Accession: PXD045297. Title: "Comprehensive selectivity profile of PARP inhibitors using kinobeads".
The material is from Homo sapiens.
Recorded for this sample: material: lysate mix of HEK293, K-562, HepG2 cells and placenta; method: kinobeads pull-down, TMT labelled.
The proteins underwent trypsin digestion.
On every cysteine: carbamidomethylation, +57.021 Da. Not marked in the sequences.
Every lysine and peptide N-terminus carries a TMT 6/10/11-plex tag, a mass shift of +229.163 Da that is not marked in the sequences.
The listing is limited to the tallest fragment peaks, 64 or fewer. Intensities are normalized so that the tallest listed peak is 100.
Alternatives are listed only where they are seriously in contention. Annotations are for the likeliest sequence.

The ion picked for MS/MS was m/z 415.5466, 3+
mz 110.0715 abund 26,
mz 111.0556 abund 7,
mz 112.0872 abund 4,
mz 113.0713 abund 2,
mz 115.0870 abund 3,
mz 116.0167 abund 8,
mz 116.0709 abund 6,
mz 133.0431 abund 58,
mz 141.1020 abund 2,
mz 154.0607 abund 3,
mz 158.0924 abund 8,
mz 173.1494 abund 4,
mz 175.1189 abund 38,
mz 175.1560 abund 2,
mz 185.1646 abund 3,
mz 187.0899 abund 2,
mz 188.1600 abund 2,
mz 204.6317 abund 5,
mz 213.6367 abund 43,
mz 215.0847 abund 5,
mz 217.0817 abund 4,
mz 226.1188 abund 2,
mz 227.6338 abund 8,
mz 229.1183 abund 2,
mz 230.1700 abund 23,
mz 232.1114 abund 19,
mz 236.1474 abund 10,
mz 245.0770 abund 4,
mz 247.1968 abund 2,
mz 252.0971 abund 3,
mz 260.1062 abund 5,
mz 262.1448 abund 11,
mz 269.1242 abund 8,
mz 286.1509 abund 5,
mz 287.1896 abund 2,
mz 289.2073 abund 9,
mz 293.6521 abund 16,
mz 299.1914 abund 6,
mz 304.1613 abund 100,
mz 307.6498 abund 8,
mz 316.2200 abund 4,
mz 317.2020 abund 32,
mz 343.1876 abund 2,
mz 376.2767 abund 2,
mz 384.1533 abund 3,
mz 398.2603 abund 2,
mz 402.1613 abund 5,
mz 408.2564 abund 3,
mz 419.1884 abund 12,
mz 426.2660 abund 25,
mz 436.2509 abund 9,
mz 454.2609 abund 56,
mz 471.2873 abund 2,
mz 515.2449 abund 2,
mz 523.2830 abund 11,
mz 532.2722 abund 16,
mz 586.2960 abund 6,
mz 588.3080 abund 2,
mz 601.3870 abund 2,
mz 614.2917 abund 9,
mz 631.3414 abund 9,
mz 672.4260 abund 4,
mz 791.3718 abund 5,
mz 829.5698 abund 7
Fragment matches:
110.0715  immonium H
112.0872  immonium R-17
133.0431  immonium C(cam)
158.0924  y1-17
175.1189  y1
217.0817  int(DE-28)
227.6338  b2^2
229.1183  int(ID)
230.1700  tag ion
232.1114  int(CV-28)
245.0770  int(DE)
260.1062  int(CV)
286.1509  y2-18
289.2073  a1
304.1613  y2
307.6498  b3^2
317.2020  b1
402.1613  y3-17
419.1884  y3
426.2660  a2
436.2509  b2-18
454.2609  b2
515.2449  y4-17
532.2722  y4
586.2960  a3
614.2917  b3
631.3414  y5
791.3718  y6
What it could be:
1. SHCVIDER (high, 99%)
Calculated monoisotopic mass: 1243.6182 Da
Share of listed intensity explained: 72%
Cleavages seen: 7 of 7
Source protein: Serine/threonine-protein kinase 16 (STK16, O75716)
Location: 208-215
Organism: Homo sapiens
Observed mass: 1243.618 Da
Termini: one end was not made by the enzyme
Residues whose order the peaks leave open: none